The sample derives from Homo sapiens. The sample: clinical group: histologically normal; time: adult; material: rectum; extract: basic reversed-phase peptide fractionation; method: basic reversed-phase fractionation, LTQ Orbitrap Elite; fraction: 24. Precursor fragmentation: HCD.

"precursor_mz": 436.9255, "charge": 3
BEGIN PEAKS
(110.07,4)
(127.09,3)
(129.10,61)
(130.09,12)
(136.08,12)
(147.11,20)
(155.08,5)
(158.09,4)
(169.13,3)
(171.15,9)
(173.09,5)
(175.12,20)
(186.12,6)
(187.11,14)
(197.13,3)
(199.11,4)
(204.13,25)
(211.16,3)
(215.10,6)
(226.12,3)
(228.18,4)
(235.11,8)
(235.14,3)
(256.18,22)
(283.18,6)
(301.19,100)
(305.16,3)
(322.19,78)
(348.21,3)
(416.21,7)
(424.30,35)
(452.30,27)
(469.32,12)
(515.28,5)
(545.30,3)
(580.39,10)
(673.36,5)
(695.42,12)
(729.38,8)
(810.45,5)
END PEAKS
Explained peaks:
| m/z | ion |
|---|---|
| 147.11 | y(1) |
| 204.13 | y(2) |
| 301.19 | y(3) |
| 416.21 | y(4) |
| 515.28 | y(5) |
| 729.38 | y(7) |
| 256.18 | b(2) |
| 452.30 | b(4) |
| 580.39 | b(5) |
| 695.42 | b(6) |
| 348.21 | b(6)++ |
| 129.10 | y(1)-H2O |
| 130.09 | y(1)-NH3 |
| 186.12 | y(2)-H2O |
| 187.11 | y(2)-NH3 |
| 283.18 | y(3)-H2O |
| 228.18 | a(2) |
| 424.30 | a(4) |
| 127.09 | int(PG-CO) |
| 155.08 | int(PG) |
| 169.13 | int(VP-CO) |
| 197.13 | int(VP) |
| 215.10 | int(DV) |
Top candidate: RVPVKDVVDPGK
Chance of being right: 99%
Other contenders: none found
Modifications: none
Formula: C58H101N17O17
Share of listed intensity explained: 69%
Protein: Filamin-C (FLNC, Q14315)
Taxon: Homo sapiens
Residues whose order the peaks leave open: R1-V2, P3-V4